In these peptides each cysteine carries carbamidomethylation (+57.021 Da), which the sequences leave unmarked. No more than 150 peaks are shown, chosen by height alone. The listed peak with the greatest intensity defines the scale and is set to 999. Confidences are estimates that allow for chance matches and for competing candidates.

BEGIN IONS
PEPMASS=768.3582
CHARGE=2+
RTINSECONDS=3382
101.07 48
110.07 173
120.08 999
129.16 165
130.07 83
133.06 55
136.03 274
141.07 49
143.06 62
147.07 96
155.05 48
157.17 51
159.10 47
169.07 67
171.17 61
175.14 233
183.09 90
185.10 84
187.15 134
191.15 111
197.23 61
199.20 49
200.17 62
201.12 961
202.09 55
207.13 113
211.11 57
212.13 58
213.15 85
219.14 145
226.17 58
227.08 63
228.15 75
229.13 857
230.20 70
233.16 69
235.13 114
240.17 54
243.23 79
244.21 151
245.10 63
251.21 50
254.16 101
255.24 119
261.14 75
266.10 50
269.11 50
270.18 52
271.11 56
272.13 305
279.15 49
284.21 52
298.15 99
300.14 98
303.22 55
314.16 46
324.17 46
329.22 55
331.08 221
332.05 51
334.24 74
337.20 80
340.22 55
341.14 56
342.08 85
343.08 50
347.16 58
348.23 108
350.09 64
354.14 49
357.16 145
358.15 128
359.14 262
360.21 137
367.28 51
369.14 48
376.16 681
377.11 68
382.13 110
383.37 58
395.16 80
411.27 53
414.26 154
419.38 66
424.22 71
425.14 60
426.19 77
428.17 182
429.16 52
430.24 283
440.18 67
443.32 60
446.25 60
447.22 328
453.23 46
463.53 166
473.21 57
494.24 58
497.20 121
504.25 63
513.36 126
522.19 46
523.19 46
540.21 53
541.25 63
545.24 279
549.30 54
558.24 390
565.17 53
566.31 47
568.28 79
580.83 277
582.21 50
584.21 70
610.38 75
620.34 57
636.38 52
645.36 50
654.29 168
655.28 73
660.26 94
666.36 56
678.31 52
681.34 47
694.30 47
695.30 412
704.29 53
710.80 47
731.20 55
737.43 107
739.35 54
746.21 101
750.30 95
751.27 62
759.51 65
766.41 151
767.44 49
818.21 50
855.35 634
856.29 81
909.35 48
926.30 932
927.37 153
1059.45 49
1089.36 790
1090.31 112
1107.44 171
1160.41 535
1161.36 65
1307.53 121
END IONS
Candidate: DLFAYACHQASPR
How sure: confident, 99%
Lower-ranked matches: none
PTMs: only the fixed ones
Elemental formula: C67H98N20O20S
Monoisotopic mass: 1534.6987 Da
Backbone bonds with an ion: 11 of 12
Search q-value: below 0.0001
Measured neutral mass: 1534.702 Da
Residues the ladder does not order: D1-L2
Assigned peaks:
Imm-H	110.07
Imm-F	120.08
Imm-Y	136.03
y1	175.14
a2	201.12
b2-H2O	211.11
b2	229.13
y2-H2O	254.16
y2	272.13
y3-H2O	341.14
y3-NH3	342.08
a3 or y6++	348.23
y3	359.14
b3	376.16
b3 isotope	377.11
y7++	428.17
y4	430.24
b4	447.22
y5-H2O	540.21
y5-NH3	541.25
y5	558.24
y10++	580.83
a5	582.21
b5	610.38
y11++	654.29
y6-NH3	678.31
b6	681.34
y6	695.30
y7	855.35
y7 isotope	856.29
y8-NH3	909.35
y8	926.30
y8 isotope	927.37
y9	1089.36
y9 isotope	1090.31
y10	1160.41
y10 isotope	1161.36
y11	1307.53

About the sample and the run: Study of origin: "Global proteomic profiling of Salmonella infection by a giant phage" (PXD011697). organism=Salmonella phage SPN3US. Conditions of this sample: material: cells; medium: M9CA medium with glucose. Protease used: trypsin. For these measurements the instrument was Orbitrap Fusion Lumos. Fragment masses are of low resolution, good to about 0.5 m/z.